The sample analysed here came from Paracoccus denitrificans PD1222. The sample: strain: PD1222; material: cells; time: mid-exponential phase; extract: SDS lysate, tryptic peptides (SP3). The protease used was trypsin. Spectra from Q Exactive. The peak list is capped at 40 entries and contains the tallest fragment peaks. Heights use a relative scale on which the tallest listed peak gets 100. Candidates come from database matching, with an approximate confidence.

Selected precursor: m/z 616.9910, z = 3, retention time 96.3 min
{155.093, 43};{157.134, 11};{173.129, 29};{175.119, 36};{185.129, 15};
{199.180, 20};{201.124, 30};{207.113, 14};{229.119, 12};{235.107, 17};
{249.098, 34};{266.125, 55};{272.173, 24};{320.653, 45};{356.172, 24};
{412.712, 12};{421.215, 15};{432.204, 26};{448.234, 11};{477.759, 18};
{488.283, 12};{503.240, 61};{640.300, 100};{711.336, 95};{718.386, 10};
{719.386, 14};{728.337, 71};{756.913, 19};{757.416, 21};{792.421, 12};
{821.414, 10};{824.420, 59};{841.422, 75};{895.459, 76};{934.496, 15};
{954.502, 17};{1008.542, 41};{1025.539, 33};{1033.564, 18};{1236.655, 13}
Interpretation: HQSFLDILALAHAC[Carbamidomethyl]PR
Confidence: 99%
Modifications: carbamidomethylation on C14
Error: +2.5 ppm
Share of listed intensity explained: 83%
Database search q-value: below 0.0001
Protein match: 1-acyl-sn-glycerol-3-phosphate acyltransferase (Pden_2015, A1B3L3)
Protein positions: 86-101
Order not fixed by the main ion series: H1-Q2, S3-L5
Fragment annotation:
y5	640.300
y6	711.336
y8	895.459
b7	841.422
b6	728.337
y4	503.240
y7	824.420
b2	266.125
y5^2	320.653
y9	1008.542
y1	175.119
b2-NH3	249.098
b9	1025.539
internal LD-CO	201.124
y3	432.204
y2	272.173
y6^2	356.172
b8^2	477.759
internal SF	235.107
b8	954.502
internal LA	185.129
b7^2	421.215
internal SF-CO	207.113
y11	1236.655
internal LD	229.119
y14^2	792.421
y7^2	412.712
internal LA-CO	157.134
y8^2	448.234